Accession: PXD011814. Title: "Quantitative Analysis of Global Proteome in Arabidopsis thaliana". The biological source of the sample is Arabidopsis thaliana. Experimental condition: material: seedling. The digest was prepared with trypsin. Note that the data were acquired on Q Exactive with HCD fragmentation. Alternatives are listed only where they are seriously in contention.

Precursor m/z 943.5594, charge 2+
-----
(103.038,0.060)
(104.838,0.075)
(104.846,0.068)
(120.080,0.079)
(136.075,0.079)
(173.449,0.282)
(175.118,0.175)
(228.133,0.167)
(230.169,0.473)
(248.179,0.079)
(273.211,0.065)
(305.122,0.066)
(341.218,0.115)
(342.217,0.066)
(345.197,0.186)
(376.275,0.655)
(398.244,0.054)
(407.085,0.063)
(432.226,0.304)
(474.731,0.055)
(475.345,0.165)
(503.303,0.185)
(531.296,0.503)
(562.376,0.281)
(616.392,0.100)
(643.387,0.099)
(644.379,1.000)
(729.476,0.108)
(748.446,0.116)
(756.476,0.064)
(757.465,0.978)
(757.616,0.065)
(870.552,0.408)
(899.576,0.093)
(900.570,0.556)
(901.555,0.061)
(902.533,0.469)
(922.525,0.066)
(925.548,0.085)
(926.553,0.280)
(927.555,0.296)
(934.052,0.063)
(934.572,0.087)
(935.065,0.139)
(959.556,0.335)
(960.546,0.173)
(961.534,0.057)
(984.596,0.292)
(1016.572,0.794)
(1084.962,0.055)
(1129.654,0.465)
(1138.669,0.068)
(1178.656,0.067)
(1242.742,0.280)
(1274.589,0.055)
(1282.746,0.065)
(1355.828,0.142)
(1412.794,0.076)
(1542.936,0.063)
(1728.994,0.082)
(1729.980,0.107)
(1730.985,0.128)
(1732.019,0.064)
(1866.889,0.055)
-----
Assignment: (tmt)-DSVLLLGGPGWSVK(tmt) 0.99
Modifications: a TMT 6/10/11-plex tag on the N-terminus and a TMT 6/10/11-plex tag on K14 | Molecular formula: C82[13C]8H146N18[15N]2O23 | Monoisotopic mass: 1885.1079 Da | Intensity explained: 70% | Neutral mass: 1885.104 Da
Ions assigned:
int(LGG) 228.133
whole tag 230.169
int(LLGG) 341.218
b(1) 345.197
y(1) 376.275
b(2) 432.226
y(2) 475.345
a(3) 503.303
b(3) 531.296
y(3) 562.376
b(4) 644.379
y(4) 748.446
b(5) 757.465
b(6) 870.552
a(7) 899.576
y(6) 902.533
b(7) 927.555
prec-H2O++ 934.572
prec-NH3++ 935.065
y(7) 959.556
b(8) 984.596
y(8) 1016.572
y(9) 1129.654
b(10) 1138.669
y(10) 1242.742
y(11) 1355.828